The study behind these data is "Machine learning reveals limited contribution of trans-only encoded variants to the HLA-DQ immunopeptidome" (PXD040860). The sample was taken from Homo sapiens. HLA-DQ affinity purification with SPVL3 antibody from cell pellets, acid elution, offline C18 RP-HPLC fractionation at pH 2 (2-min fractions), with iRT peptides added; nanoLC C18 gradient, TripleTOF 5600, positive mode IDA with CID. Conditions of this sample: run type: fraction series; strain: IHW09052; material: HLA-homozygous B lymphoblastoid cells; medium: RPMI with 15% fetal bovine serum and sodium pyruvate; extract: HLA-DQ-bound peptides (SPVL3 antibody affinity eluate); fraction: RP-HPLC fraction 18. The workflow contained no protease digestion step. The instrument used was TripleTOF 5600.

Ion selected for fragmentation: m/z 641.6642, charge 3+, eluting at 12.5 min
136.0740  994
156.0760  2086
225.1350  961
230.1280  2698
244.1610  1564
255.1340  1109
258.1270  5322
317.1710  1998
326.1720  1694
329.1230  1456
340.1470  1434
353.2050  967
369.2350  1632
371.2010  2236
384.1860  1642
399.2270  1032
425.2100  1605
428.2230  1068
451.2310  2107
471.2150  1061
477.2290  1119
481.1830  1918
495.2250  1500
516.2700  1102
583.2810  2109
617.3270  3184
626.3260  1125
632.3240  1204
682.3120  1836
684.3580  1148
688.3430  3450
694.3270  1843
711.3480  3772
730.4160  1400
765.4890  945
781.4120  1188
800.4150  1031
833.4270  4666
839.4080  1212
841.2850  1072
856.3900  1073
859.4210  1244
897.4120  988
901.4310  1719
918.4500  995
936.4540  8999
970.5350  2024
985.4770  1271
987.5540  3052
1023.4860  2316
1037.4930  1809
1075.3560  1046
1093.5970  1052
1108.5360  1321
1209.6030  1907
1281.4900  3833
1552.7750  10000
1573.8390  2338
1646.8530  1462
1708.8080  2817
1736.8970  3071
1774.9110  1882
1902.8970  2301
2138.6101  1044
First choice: WAIGTGKTATPQQAQEVH (99%)
Modified residues: none; Calculated mass: 1921.9646 Da; Precursor mass error: +3.2 ppm; Bond coverage: 13 of 17; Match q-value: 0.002; From protein: Triosephosphate isomerase (TPI1, P60174); Position in protein: 169-186; Species: Homo sapiens; Order not fixed by the main ion series: T5-K7, A14-Q15, E16-V17
Fragment annotation: 156.08 is y1 | 384.19 is y3 | 583.28 is y5 | 711.35 is y6 | 839.41 is y7 | 936.45 is y8 | 1037.49 is y9 | 1108.54 is y10 | 1209.60 is y11 | 1552.78 is y15 | 833.43 is y16^2+ | 1736.90 is y17 | 258.13 is b2 | 371.20 is b3 | 428.22 is b4 | 987.55 is b10 | 495.23 is y4-NH3 | 694.33 is y6-NH3 | 918.45 is y8-H2O | 353.21 is b3-H2O | 399.23 is b8-H2O^2+ | 230.13 is a2 | 425.21 is internal PQQA | 682.31 is internal PQQAQE